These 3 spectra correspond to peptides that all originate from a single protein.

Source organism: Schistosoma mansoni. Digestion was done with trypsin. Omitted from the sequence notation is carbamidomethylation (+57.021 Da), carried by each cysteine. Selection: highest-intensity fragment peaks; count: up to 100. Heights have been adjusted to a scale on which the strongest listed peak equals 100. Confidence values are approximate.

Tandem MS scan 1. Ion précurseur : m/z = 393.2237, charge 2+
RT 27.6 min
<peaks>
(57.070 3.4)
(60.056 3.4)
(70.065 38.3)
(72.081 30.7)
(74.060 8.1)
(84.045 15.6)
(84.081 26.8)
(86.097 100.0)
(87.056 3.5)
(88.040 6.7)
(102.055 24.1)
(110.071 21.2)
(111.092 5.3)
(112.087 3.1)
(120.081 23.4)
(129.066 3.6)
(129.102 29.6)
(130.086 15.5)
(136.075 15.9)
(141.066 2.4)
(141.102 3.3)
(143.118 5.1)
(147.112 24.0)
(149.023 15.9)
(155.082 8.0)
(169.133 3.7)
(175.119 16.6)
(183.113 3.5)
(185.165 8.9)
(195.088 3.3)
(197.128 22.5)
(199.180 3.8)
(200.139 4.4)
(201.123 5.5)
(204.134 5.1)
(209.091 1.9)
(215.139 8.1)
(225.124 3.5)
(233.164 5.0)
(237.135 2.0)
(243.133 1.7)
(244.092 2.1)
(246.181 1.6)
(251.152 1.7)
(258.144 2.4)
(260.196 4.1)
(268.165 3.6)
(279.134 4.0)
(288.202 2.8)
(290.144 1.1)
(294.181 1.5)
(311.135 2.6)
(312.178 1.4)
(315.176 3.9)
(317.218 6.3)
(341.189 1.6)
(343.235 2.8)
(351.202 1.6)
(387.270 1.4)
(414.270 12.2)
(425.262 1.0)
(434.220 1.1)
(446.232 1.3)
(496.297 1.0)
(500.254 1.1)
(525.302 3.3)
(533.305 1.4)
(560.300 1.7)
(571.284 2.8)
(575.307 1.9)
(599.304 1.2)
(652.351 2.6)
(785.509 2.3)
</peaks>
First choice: ELEPGLK [98%]
Peaks accounted for: 70.065 imm. P; 84.045 imm. E-H2O; 84.081 imm. K-NH3; 86.097 imm. L/I; 102.055 a1; 129.102 y1-H2O; 130.086 y1-NH3; 147.112 y1; 215.139 a2; 225.124 b2-H2O; 243.133 b2; 260.196 y2; 268.165 internal PGL; 317.218 y3; 414.270 y4; 525.302 y5-H2O

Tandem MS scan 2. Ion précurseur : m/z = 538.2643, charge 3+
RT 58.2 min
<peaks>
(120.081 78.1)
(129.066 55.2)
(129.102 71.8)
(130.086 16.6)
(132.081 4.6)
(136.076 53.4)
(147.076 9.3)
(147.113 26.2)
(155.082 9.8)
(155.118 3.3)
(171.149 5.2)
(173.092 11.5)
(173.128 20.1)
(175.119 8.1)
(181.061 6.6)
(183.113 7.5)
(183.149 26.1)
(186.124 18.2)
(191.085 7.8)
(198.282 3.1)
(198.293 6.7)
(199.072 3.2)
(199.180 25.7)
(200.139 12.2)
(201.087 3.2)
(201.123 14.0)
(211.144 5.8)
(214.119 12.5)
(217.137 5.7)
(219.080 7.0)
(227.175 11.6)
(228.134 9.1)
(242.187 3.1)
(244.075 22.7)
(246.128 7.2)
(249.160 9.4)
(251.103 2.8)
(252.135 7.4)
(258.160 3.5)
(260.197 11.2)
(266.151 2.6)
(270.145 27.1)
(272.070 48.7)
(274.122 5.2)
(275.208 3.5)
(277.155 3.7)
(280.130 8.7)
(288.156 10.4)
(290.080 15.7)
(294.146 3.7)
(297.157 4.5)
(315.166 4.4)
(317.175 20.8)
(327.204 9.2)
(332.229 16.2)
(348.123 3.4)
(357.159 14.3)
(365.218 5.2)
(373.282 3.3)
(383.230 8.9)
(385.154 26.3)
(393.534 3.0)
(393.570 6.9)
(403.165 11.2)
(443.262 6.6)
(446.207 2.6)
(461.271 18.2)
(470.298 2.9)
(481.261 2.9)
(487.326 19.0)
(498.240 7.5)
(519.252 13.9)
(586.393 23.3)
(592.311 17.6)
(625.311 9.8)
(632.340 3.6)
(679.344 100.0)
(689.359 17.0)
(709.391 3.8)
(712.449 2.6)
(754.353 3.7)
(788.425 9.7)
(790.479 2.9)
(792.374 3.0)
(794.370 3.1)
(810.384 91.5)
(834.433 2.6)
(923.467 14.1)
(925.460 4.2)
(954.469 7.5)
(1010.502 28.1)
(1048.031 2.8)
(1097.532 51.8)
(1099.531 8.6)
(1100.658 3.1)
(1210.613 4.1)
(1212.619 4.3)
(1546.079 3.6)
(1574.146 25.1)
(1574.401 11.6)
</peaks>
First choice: ECILSSLMSMEGKK [99%]
Peaks accounted for: 129.102 y1-H2O; 130.086 y1-NH3; 147.113 y1; 270.145 internal LSS-H2O; 272.070 b2-H2O; 275.208 y2; 288.156 internal LSS; 290.080 b2; 297.157 internal EGK-H2O; 315.166 internal EGK; 332.229 y3; 348.123 internal SME; 385.154 b3-H2O; 403.165 b3; 443.262 y4-H2O; 446.207 internal MEGK; 461.271 y4; 498.240 b4-H2O; 592.311 y5; 679.344 y6; 792.374 y7-H2O; 810.384 y7; 923.467 y8; 1010.502 y9; 1097.532 y10; 1210.613 y11
Probable second peptide in the scan: EAPIKEGKLDYDGFVNLIK/4 at m/z 538.04, with 201.087 b2; 260.197 y2; 373.282 y3; 487.326 y4; 586.393 y5; 790.479 y7

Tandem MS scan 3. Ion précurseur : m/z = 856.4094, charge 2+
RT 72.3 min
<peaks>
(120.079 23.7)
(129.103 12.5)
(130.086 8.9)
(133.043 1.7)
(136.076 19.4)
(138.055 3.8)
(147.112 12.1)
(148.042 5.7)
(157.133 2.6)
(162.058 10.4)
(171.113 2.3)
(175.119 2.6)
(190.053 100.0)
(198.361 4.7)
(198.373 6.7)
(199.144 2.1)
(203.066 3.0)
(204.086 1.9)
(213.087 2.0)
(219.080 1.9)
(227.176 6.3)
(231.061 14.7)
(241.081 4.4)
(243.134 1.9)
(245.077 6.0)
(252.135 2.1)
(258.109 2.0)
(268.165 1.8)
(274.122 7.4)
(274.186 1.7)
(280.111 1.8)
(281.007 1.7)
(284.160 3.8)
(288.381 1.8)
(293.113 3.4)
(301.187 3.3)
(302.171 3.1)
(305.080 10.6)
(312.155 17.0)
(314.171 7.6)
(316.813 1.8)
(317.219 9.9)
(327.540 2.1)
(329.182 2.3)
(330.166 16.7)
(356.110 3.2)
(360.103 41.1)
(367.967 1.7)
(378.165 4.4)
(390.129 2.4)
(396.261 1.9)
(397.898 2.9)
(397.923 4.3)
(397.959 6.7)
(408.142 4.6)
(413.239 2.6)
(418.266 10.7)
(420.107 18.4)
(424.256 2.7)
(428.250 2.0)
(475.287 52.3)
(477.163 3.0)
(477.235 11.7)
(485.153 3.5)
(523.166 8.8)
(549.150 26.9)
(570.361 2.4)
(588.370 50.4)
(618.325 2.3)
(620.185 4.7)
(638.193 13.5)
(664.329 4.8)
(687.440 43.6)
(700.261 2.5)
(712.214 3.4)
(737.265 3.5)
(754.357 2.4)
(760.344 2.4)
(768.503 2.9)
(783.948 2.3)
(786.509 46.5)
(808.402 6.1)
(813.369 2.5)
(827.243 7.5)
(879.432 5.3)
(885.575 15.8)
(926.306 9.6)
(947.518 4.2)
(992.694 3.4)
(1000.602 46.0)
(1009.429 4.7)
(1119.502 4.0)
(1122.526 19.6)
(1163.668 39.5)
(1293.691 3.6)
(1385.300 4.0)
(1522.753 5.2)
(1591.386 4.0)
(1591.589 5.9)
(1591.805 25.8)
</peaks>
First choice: (ac)-M(ox)DDEYDVVVLGTGLK [99%]
Peaks accounted for: 129.103 y1-H2O; 130.086 y1-NH3; 136.076 imm. Y; 147.112 y1; 162.058 a1; 171.113 internal LG; 190.053 b1; 199.144 internal VV; 203.066 internal DD-CO; 231.061 internal DD; 241.081 b2-CH4SO; 245.077 internal DE; 293.113 internal EY; 305.080 b2; 314.171 internal DVV; 317.219 y3; 329.182 internal LGTG; 356.110 b3-CH4SO; 360.103 internal DDE; 378.165 internal YDV; 390.129 internal DEY-H2O; 408.142 internal DEY; 413.239 internal DVVV; 418.266 y4; 420.107 b3; 475.287 y5; 477.235 internal YDVV; 485.153 b4-CH4SO; 523.166 internal DDEY; 549.150 b4; 570.361 y6-H2O; 588.370 y6; 687.440 y7; 712.214 b5; 768.503 y8-H2O; 786.509 y8; 827.243 b6; 885.575 y9; 926.306 b7; 1000.602 y10; 1163.668 y11; 1522.753 y14

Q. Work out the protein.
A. Rab GDP dissociation inhibitor (G4VC26).

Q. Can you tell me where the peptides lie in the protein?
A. MDDEYDVVVLGTGLK (1-15), ECILSSLMSMEGKK (16-29), ELEPGLK (369-375).

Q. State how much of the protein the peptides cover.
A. Covered: 36 of 446 residues = 8%.